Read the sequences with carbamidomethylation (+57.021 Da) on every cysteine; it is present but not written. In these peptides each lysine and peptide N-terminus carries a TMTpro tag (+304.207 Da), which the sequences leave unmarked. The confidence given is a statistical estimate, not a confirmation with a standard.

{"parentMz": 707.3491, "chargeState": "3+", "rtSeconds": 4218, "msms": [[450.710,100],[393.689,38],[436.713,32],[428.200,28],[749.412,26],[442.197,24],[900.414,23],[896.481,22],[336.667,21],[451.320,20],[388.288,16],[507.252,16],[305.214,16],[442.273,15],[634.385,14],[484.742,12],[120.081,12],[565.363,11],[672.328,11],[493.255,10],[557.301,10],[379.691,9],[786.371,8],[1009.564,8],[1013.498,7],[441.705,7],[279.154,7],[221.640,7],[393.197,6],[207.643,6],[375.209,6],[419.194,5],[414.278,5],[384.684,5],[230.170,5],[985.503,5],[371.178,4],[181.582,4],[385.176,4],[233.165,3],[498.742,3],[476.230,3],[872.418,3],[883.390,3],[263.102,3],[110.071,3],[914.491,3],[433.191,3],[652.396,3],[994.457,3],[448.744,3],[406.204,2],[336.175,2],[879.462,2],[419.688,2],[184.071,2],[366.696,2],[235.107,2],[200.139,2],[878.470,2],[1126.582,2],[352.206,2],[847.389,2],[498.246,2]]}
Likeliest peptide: HDDNNIIFDS(ph)NK - 99%
Mods: phosphorylation on S10; Monoisotopic mass: 2119.0232 Da; Share of listed intensity explained: 73%; Bonds covered: 10 of 11; Protein: GTPase-activating protein, putative (PF3D7_1405100, Q8IM43); Position in protein: 695-706; Measured neutral mass: 2119.025 Da
Annotation:
ion	m/z
immonium H	110.07
immonium F	120.08
b1^2	221.64
int(FD-CO)	235.11
int(FD)	263.10
b2^2	279.15
cleaved tag	305.21
b3^2	336.67
y4-H3PO4^2	375.21
b4-H2O^2	384.68
b4-NH3^2	385.18
b4^2	393.69
a1	414.28
b5-H2O^2	441.71
b5-NH3^2	442.20
b1	442.27
y5-H3PO4^2	448.74
b5^2	450.71
y1	451.32
b6-H2O^2	498.25
b6-NH3^2	498.74
b6^2	507.25
b2	557.30
y2	565.36
y3-H3PO4	634.39
b3	672.33
y4-H3PO4	749.41
b4	786.37
y4	847.39
a5	872.42
b5-NH3	883.39
y5-H3PO4	896.48
b5	900.41
a6	985.50
y5	994.46
y6-H3PO4	1009.56
b6	1013.50
b7	1126.58

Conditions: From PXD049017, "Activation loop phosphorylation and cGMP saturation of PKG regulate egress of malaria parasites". Biological source: Plasmodium falciparum 3D7. Sample details: strain: 3D7; material: schizonts; treatment: compound 2 for 2 h then washout for 15 min; extract: phosphopeptides (SMOAC TiO2 and Fe-NTA), high pH reversed-phase fraction; tmt mix: PKG-GFP control, pkg T695A and pkg T695E lines (rapamycin treated), 3 biological x 2 technical replicates; fraction: 4. The proteins underwent trypsin digestion. Precursors were fragmented using HCD; instrument: Orbitrap Eclipse.